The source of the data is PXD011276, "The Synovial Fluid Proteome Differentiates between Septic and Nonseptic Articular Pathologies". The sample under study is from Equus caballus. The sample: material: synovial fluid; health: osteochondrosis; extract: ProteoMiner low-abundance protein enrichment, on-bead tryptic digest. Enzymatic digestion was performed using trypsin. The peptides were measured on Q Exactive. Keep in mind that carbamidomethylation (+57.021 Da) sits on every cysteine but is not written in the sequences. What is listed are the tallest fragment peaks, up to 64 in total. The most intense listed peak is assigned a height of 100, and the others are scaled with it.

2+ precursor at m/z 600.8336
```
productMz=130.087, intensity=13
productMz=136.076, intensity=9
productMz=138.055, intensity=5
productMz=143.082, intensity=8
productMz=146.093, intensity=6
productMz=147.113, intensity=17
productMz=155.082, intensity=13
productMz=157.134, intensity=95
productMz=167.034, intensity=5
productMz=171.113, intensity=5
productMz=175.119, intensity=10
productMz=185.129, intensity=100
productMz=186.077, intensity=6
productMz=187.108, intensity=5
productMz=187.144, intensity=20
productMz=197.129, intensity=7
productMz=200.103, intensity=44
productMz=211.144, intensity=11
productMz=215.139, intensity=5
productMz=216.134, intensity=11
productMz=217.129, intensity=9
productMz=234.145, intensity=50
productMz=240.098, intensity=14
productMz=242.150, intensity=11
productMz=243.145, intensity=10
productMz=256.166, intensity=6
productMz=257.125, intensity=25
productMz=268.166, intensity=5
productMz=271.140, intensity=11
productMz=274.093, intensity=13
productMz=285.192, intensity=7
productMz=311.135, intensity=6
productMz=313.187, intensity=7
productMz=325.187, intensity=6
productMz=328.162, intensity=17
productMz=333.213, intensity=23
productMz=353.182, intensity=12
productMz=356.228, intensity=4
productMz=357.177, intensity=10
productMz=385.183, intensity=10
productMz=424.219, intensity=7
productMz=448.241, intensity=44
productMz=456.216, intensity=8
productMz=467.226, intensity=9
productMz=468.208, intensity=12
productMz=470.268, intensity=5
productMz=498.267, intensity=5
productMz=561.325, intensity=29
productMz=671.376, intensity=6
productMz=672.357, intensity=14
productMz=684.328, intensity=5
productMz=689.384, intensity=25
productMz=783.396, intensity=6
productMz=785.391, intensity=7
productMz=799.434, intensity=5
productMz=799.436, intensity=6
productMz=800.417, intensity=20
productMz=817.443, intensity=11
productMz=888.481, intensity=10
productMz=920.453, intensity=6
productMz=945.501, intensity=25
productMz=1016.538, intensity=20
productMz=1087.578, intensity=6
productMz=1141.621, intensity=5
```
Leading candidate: LAAGAQQIDVSK
Conf.: high
Calculated mass: 1199.6510 Da
Error: +1.4 ppm
Explained intensity: 72%
Bond coverage: 11 of 11
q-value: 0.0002
Neutral mass: 1199.653 Da
Explained peaks:
  147.113 y1 +K
  234.145 y2 +S
  333.213 y3 +V
  448.241 y4 +D
  561.325 y5 +I
  689.384 y6 +Q
  817.443 y7 +Q
  888.481 y8 +A
  945.501 y9 +G
  1016.538 y10 +A
  1087.578 y11 +A
  185.129 b2 +LA
  256.166 b3 +A
  313.187 b4 +G
  130.087 y1-NH3
  216.134 y2-H2O
  671.376 y6-H2O
  672.357 y6-NH3
  799.434 y7-H2O
  800.417 y7-NH3
  157.134 a2
  285.192 a4
  143.082 internal AA
  187.108 internal VS
  200.103 internal AQ
  242.150 internal QI
  257.125 internal QQ
  271.140 internal AAGA
  328.162 internal AQQ
  357.177 internal QID
  385.183 internal GAQQ